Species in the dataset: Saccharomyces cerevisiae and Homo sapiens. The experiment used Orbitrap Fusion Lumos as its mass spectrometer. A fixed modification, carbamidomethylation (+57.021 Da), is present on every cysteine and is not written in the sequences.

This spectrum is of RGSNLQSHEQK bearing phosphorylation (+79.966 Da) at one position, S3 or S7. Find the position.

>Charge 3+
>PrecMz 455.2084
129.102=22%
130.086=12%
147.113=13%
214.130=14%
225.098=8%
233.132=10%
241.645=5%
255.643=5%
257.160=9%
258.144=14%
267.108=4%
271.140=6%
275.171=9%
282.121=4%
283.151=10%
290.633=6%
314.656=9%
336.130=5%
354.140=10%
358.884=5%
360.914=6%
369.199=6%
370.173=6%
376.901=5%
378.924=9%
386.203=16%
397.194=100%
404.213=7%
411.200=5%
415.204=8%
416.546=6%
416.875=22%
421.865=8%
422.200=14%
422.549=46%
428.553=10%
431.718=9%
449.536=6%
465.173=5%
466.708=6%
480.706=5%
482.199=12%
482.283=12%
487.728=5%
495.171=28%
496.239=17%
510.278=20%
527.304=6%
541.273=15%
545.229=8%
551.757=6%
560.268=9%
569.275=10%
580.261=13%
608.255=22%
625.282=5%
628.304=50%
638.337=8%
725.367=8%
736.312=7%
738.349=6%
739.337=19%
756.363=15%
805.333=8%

Site assignment: S3 (RGS(+79.97)NLQSHEQK). The site that agrees with b4 at 495.171, b5 at 608.255 and y5 at 628.304 is S3 and not S7.

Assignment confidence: almost certain, 99%
Fragment annotation: 129.102 -> y1-H2O, 130.086 -> y1-NH3, 147.113 -> y1, 214.130 -> b2, 225.098 -> int SH, 255.643 -> b5-H3PO4(2+), 257.160 -> y2-H2O, 258.144 -> y2-NH3, 267.108 -> int HE, 271.140 -> y4(2+), 275.171 -> y2, 283.151 -> b3-H3PO4, 314.656 -> y5(2+), 336.130 -> int SHE-H2O, 354.140 -> int SHE, 370.173 -> y6-NH3(2+), 386.203 -> y3-H2O, 397.194 -> b4-H3PO4, 404.213 -> y3, 422.549 -> p-H3PO4(3+), 431.718 -> b8-H3PO4(2+), 449.536 -> p-NH3(3+), 480.706 -> b8(2+), 482.199 -> int QSHE, 495.171 -> b4, 496.239 -> b9-H3PO4(2+), 510.278 -> b5-H3PO4, 541.273 -> y4, 545.229 -> b9(2+), 560.268 -> b10-H3PO4(2+), 580.261 -> a5, 608.255 -> b5, 628.304 -> y5, 638.337 -> b6-H3PO4, 725.367 -> b7-H3PO4, 736.312 -> b6, 738.349 -> y6-H2O, 739.337 -> y6-NH3, 756.363 -> y6, 805.333 -> b7-H2O